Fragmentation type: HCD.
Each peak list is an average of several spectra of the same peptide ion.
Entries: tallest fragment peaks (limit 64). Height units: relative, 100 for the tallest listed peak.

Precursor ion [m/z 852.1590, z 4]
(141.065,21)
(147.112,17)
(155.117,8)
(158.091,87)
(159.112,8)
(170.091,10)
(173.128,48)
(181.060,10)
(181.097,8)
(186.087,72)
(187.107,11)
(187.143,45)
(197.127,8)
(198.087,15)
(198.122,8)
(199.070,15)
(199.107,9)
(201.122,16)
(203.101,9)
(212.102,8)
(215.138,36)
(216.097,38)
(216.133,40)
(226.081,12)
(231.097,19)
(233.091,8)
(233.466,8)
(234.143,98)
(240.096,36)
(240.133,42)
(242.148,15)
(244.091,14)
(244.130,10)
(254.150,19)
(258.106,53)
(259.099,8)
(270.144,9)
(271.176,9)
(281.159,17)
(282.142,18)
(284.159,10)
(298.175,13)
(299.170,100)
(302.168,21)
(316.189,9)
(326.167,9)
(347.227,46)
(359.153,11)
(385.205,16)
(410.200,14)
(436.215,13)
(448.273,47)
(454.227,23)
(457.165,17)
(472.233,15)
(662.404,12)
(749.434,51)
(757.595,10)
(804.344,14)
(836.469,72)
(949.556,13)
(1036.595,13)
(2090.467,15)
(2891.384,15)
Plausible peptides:
1. NALQSGNSQESVTEQDSKDSTYSLSSTLTLSK 0.90
Modifications: none
Molecular formula: C139H229N39O60
Theoretical neutral mass: 3404.6067 Da
Bond coverage: 10 of 31
Fragment ions: {"147.112": "y1", "234.143": "y2", "347.227": "y3", "448.273": "y4", "662.404": "y6", "749.434": "y7", "836.469": "y8", "949.556": "y9", "186.087": "b2", "299.170": "b3", "216.133": "y2-H2O", "281.159": "b3-H2O", "282.142": "b3-NH3", "410.200": "b4-NH3", "158.091": "a2", "271.176": "a3", "159.112": "internal SV-CO", "173.128": "internal VT-CO", "187.107": "internal SV", "187.143": "internal TL-CO", "197.127": "internal TL-H2O", "198.087": "internal QS-H2O", "201.122": "internal VT", "203.101": "internal TE-CO", "215.138": "internal TL", "216.097": "internal QS", "231.097": "internal TE", "240.096": "internal QE-H2O", "242.148": "internal LQ", "244.091": "internal QD", "244.130": "internal KD", "258.106": "internal QE", "259.099": "internal SGN", "284.159": "internal STL-H2O", "298.175": "internal TLT-H2O", "302.168": "internal STL", "316.189": "internal TLT", "359.153": "internal TEQ"}